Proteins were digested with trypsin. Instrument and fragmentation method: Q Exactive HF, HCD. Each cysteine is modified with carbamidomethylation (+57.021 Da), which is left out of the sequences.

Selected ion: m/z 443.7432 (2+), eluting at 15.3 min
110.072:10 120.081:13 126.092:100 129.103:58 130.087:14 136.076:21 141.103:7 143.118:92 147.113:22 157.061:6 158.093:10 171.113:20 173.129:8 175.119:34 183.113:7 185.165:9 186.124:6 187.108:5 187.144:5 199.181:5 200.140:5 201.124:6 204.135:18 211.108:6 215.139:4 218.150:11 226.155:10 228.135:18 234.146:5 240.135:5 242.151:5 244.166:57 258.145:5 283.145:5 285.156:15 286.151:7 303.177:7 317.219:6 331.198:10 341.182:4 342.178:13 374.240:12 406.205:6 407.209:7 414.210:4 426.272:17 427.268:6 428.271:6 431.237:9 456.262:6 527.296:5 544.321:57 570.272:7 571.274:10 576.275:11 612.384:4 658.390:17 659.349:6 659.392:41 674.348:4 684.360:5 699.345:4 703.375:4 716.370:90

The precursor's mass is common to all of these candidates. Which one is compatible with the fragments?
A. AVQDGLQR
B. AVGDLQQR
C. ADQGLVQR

B, namely AVGDLQQR. Matches (b and y ions) = 4 for A, 8 for B and 2 for C.

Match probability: 99%
Peaks accounted for:
ion	m/z
a2	143.118
y1-NH3	158.093
b2	171.113
y1	175.119
a3	200.140
b3	228.135
y2-NH3	286.151
y2	303.177
y3-NH3	414.210
y3	431.237
y4-NH3	527.296
y4	544.321
y5	659.349
y6-NH3	699.345
y6	716.370